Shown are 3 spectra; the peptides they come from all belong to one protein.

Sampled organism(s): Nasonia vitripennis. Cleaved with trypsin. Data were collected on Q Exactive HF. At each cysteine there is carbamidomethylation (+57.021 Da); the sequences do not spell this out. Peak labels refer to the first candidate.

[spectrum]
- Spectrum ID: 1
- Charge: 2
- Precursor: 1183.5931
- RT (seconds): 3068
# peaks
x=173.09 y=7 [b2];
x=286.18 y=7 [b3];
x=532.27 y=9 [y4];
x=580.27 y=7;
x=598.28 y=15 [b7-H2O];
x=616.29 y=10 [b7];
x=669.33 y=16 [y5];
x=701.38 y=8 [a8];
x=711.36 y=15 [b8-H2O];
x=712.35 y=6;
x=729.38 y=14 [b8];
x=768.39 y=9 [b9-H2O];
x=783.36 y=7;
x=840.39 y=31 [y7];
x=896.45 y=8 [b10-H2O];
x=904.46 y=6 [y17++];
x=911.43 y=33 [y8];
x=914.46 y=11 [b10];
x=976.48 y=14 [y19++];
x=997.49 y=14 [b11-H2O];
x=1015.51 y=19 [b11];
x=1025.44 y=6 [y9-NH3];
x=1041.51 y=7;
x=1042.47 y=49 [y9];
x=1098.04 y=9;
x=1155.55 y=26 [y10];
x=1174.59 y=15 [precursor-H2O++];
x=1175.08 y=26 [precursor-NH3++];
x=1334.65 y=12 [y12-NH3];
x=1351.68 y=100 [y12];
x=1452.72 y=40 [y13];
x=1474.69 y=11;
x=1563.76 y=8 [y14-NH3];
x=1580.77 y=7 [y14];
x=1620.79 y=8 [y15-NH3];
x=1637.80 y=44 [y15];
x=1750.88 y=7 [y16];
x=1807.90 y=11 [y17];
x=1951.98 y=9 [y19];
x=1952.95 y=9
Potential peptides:
- TALEGSGLGQTPVIMAGNHEQQK - 0.99

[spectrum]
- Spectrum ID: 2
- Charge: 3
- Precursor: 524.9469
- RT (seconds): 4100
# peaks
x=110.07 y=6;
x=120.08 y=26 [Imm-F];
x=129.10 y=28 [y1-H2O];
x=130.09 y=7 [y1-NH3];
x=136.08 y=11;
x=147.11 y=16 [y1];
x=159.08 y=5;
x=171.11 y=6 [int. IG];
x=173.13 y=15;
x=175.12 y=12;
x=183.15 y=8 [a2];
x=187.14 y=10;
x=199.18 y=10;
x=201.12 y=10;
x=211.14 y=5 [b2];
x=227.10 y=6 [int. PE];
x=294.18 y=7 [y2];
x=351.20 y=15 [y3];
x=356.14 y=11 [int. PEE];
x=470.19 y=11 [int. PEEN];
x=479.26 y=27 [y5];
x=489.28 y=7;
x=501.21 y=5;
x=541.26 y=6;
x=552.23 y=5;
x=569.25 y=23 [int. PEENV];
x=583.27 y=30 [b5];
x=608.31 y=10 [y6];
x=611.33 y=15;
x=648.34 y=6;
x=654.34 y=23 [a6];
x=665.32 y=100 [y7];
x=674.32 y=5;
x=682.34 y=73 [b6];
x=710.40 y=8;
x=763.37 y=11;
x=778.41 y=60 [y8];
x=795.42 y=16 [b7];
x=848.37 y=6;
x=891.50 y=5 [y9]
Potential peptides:
- IPEENVLIGEGAGFK - 0.99

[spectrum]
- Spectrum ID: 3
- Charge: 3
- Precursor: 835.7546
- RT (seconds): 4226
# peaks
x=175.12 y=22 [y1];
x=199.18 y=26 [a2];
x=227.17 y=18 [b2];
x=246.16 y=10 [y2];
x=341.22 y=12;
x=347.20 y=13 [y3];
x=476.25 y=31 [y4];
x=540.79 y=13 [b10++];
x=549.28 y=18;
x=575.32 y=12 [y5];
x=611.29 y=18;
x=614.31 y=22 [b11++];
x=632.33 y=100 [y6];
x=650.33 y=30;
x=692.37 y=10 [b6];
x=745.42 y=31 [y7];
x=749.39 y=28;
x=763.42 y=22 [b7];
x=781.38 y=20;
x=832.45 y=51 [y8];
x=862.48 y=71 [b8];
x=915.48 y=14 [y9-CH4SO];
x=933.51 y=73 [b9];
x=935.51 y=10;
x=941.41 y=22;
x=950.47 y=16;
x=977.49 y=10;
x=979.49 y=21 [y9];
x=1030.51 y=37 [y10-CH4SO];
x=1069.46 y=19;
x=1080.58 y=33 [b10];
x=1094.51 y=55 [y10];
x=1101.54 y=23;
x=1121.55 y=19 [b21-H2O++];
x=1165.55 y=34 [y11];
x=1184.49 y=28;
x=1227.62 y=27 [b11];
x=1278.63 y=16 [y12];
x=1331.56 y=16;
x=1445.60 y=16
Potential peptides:
- LIAEHQAVAFM[Oxidation]LADM[Oxidation]SIGVETAR - 0.99

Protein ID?
Medium-chain specific acyl-CoA dehydrogenase, mitochondrial (100114108, A0A7M7QWU1).

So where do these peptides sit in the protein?
TALEGSGLGQTPVIMAGNHEQQK (111-133), IPEENVLIGEGAGFK (247-261), LIAEHQAVAFMLADMSIGVETAR (302-324).

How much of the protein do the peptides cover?
Together they cover 61 out of 415 residues (15%).